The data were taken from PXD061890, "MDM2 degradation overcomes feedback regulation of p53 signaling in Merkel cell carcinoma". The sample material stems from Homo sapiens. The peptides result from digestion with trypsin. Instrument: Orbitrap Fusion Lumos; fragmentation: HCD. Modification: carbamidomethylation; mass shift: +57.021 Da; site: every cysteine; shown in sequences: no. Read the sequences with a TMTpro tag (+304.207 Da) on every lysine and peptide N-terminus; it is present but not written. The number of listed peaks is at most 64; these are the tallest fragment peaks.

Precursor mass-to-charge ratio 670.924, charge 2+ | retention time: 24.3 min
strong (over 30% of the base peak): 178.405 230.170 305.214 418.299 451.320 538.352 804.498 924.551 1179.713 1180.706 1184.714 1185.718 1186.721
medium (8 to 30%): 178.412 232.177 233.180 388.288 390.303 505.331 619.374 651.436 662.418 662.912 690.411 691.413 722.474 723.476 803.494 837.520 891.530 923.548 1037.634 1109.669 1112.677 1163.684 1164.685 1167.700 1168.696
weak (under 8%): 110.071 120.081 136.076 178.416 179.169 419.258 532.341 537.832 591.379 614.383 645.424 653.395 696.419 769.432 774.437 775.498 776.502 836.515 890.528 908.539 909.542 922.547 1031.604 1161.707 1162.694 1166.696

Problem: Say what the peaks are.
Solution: y1 (451.320), y2 (538.352), y3 (651.436), y4 (722.474), y5 (836.515), y6 (923.548), b1 (418.299), b2 (505.331), b3 (619.374), b4 (690.411), b5 (803.494), b6 (890.528), a1 (390.303), a3 (591.379), a4 (662.418), a5 (775.498), cleaved tag (305.214)

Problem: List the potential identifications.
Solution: LSNALSK (prob. 0.99)